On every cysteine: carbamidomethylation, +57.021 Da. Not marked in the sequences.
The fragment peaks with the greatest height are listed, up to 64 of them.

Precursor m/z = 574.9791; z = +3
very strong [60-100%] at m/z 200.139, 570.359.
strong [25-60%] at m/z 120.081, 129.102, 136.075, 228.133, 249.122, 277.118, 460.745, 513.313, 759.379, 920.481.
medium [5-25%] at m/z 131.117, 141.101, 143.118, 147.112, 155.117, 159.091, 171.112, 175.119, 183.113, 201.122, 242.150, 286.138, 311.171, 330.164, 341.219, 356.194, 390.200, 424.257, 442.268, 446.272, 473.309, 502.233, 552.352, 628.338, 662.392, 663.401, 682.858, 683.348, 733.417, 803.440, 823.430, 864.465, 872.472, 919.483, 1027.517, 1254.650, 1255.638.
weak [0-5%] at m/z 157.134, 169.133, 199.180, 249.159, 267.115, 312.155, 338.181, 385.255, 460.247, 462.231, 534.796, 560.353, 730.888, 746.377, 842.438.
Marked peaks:
mz,ion
147.11,y1
473.31,y4
570.36,y5
733.42,y6
864.47,y7
1027.52,y8
1254.65,y11
228.13,b2
341.22,b3
129.10,y1-18
552.35,y5-18
682.86,y12-18(2+)
683.35,y12-17(2+)
842.44,b8-17
200.14,a2
356.19,internal LQGG
424.26,internal PPTK
136.08,Y immonium
Peptide call: NLLQGGIYMYPPTKK, probability 0.99
Molecular formula: C80H127N19O21S
Theoretical neutral mass: 1721.9175 Da
Error: -1.2 ppm
Intensity explained: 43%
Backbone bonds with an ion: 9 of 14
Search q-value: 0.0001
Measured neutral mass: 1721.915 Da

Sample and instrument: The analysed material came from Toxoplasma gondii GT1. Peptides were produced with trypsin as the protease. Instrument: Q Exactive Plus.